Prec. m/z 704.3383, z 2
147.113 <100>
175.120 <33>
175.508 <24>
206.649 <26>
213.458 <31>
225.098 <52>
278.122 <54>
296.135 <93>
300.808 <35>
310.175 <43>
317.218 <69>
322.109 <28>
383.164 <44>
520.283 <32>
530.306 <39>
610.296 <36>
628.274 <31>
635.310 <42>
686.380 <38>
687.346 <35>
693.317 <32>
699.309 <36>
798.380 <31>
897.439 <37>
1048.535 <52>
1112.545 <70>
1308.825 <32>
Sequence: SAHSQVVAGM[Oxidation]NYK [0.99]
Modified residues: oxidation on M10 | Chemical formula: C59H94N18O20S | Calculated monoisotopic mass: 1406.6612 Da | Mass error: +0.6 ppm | Share of listed intensity explained: 61% | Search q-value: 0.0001
Peaks accounted for:
y1: 147.113
y2: 310.175
y5: 628.274
y6: 699.309
y7: 798.380
y8: 897.439
y10: 1112.545
b3: 296.135
b4: 383.164
b6: 610.296
y6-CH4SO: 635.310
y10-CH4SO: 1048.535
b3-H2O: 278.122
int HS: 225.098

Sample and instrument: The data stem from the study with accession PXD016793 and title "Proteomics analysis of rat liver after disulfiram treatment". The sample material stems from Rattus norvegicus. The digestion used trypsin. Acquired on Q Exactive with HCD.